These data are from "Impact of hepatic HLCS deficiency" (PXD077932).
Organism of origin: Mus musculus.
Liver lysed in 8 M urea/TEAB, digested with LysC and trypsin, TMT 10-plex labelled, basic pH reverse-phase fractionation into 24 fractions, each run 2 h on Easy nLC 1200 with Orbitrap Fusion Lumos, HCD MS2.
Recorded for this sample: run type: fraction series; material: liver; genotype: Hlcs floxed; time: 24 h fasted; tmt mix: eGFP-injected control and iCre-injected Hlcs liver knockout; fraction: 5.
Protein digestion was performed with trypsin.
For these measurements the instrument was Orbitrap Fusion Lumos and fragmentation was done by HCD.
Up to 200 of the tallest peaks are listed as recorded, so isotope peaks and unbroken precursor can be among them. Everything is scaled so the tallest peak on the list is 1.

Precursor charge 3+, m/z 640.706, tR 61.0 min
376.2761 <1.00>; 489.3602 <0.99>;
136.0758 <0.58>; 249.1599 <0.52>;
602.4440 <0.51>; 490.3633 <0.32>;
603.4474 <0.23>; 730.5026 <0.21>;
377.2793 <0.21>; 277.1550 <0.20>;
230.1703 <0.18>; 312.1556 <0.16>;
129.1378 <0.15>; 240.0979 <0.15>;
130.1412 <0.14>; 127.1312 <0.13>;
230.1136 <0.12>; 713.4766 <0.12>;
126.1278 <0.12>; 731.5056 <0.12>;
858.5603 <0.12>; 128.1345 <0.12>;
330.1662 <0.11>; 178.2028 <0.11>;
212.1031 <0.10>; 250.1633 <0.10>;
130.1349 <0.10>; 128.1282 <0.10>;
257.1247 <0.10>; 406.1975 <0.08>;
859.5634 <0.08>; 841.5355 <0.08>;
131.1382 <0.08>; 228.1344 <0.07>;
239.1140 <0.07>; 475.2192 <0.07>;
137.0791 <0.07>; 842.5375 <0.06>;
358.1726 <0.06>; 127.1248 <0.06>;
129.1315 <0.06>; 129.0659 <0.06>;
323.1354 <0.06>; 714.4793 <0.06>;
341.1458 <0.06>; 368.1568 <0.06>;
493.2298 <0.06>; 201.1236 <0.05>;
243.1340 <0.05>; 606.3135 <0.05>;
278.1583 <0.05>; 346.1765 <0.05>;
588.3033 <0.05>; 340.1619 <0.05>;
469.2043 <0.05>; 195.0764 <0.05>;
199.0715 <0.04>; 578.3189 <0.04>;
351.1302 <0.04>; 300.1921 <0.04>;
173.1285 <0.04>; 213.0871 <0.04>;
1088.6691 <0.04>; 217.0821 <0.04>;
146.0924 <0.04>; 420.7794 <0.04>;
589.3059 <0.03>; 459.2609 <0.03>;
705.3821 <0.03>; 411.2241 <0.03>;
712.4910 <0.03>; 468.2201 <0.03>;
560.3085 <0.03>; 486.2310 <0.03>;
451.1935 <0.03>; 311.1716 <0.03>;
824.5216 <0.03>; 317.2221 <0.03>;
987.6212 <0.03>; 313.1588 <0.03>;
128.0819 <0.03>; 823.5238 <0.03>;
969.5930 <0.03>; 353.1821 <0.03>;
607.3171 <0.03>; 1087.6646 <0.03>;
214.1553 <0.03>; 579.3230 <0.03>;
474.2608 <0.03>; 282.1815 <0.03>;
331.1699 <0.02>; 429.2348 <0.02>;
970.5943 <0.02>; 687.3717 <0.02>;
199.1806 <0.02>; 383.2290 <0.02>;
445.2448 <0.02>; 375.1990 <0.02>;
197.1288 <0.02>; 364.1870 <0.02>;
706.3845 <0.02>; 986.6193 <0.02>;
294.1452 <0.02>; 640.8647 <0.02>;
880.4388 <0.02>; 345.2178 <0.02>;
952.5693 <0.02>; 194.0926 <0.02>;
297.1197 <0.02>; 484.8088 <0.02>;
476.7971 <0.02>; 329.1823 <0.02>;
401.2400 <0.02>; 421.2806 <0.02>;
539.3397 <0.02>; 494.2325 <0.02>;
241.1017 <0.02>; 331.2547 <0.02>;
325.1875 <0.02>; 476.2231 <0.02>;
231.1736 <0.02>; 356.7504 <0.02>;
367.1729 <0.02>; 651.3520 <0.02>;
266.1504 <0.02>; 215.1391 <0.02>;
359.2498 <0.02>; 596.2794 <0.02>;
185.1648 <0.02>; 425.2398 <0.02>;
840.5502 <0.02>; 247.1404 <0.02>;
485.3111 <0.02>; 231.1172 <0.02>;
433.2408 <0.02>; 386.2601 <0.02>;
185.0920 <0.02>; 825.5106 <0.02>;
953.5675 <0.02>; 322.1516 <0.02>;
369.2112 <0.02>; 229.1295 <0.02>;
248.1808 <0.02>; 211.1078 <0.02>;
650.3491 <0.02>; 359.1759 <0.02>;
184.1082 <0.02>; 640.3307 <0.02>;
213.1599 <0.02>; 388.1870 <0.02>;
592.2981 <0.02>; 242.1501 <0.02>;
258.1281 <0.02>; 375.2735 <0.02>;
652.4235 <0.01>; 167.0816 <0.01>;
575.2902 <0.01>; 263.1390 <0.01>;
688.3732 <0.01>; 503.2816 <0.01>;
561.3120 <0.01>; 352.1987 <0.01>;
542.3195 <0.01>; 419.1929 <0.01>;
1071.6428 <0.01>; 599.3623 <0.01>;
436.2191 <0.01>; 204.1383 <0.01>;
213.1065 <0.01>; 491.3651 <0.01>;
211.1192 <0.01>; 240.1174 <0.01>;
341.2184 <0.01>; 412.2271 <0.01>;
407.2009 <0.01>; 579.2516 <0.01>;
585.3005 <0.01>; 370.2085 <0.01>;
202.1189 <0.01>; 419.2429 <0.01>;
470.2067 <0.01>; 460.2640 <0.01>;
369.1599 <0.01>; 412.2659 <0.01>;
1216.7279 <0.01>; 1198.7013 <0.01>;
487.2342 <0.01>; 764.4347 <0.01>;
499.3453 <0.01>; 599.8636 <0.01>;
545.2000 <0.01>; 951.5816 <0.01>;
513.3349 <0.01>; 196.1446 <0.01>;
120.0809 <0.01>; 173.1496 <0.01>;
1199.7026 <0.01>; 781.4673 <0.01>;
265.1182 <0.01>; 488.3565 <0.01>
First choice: YLESLVQTQQQLIK(tmt) (0.99)
Modifications: a TMT 6/10/11-plex tag on K14 | Formula: C84[13C]4H147N20[15N]O26 | Calculated mass: 1919.0931 Da | Explained intensity: 78% | Taxon: Mus musculus | Observed mass: 1919.096 Da | Stretches of unproven order: Y1-L2
Fragment annotation: 376.28 (y1), 489.36 (y2), 602.44 (y3), 730.50 (y4), 858.56 (y5), 986.62 (y6), 1087.66 (y7), 277.16 (b2), 406.20 (b3), 493.23 (b4), 606.31 (b5), 705.38 (b6), 359.25 (y1-NH3), 712.49 (y4-H2O), 713.48 (y4-NH3), 841.54 (y5-NH3), 969.59 (y6-NH3), 1198.70 (y8-NH3), 599.36 (y8-H2O^2+), 388.19 (b3-H2O), 475.22 (b4-H2O), 588.30 (b5-H2O), 687.37 (b6-H2O), 249.16 (a2), 578.32 (a5), 173.13 (internal SL-CO), 185.16 (internal LV-CO), 199.07 (internal ES-H2O), 201.12 (internal SL), 202.12 (internal QT-CO), 212.10 (internal QT-H2O), 213.16 (internal LV), 214.16 (internal QL-CO), 215.14 (internal LE-CO), 217.08 (internal ES), 228.13 (internal VQ), 229.13 (internal QQ-CO), 230.11 (internal QT), 242.15 (internal QL), 243.13 (internal LE), 257.12 (internal QQ), 282.18 (internal SLV-H2O), 300.19 (internal SLV), 311.17 (internal VQT-H2O), 312.16 (internal LES-H2O), 329.18 (internal VQT), 330.17 (internal LES), 340.16 (internal QTQ-H2O), 341.22 (internal LVQ), 358.17 (internal QTQ), 370.21 (internal QQL), 429.23 (internal ESLV), 486.23 (internal QTQQ), 136.08 (imm Y), 230.17 (tag ion), 126.13 (reporter), 127.12 (reporter), 127.13 (reporter), 128.13 (reporter), 128.13 (reporter), 129.13 (reporter), 129.14 (reporter), 130.13 (reporter), 130.14 (reporter), 131.14 (reporter), 137.08 (imm Y iso1), 213.11 (internal QT-H2O iso1), 231.12 (internal QT iso1), 231.17 (tag ion iso1), 250.16 (a2 iso1), 258.13 (internal QQ iso1), 278.16 (b2 iso1), 313.16 (internal LES-H2O iso1), 331.17 (internal LES iso1), 359.18 (internal QTQ iso1), 377.28 (y1 iso1), 407.20 (b3 iso1), 476.22 (b4-H2O iso1), 487.23 (internal QTQQ iso1), 490.36 (y2 iso1), 491.37 (y2 iso2), 494.23 (b4 iso1), 579.32 (a5 iso1), 589.31 (b5-H2O iso1), 599.86 (y8-H2O^2+ iso1), 603.45 (y3 iso1), 607.32 (b5 iso1), 688.37 (b6-H2O iso1), 706.38 (b6 iso1), 714.48 (y4-NH3 iso1), 731.51 (y4 iso1), 842.54 (y5-NH3 iso1), 859.56 (y5 iso1), 970.59 (y6-NH3 iso1), 1199.70 (y8-NH3 iso1)